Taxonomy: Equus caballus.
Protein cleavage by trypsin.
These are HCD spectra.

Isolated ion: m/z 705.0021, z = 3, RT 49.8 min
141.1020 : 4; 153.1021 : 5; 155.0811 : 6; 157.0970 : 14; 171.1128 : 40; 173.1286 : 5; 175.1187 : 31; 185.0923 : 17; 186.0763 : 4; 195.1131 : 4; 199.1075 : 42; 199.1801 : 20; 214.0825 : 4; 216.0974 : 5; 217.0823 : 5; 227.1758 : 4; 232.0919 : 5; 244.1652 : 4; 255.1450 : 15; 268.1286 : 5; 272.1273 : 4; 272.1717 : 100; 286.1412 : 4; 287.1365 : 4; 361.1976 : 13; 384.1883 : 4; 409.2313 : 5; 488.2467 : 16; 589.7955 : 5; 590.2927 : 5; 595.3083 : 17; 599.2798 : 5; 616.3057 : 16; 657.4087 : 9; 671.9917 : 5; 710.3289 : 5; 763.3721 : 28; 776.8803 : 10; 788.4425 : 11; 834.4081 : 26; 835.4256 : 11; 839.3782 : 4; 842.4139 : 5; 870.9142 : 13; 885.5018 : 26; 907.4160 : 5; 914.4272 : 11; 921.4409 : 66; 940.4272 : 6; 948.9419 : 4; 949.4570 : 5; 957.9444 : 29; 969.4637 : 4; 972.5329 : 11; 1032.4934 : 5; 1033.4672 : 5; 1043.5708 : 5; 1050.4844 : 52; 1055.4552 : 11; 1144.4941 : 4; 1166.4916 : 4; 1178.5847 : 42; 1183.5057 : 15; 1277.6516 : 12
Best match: TPSSGMSSTVKESAFQSEPR (0.99)
Theoretical neutral mass: 2111.9793 Da | Mass error: +2.4 ppm | Explained intensity: 72% | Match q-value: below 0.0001 | Protein: Ubiquitin protein ligase E3 component n-recognin 4 (UBR4, A0A3Q2GTB7) | Position in protein: 1730-1749 | Taxon: Equus caballus | Stretches of unproven order: T1-P2, S7-T9, S17-E18
Peak annotations: 175.1187 y1, 272.1717 y2, 488.2467 y4, 616.3057 y5, 763.3721 y6, 834.4081 y7, 921.4409 y8, 1050.4844 y9, 1178.5847 y10, 589.7955 y10++, 1277.6516 y11, 776.8803 y14++, 842.4139 y15++, 870.9142 y16++, 914.4272 y17++, 957.9444 y18++, 199.1075 b2, 286.1412 b3, 255.1450 y2-NH3, 384.1883 y3-NH3, 599.2798 y5-NH3, 1033.4672 y9-NH3, 948.9419 y18-H2O++, 268.1286 b3-H2O, 171.1128 a2, 157.0970 internal PS-CO, 185.0923 internal PS, 214.0825 internal SSG-H2O, 216.0974 internal QS, 217.0823 internal ES, 232.0919 internal SSG, 590.2927 y10++ M+1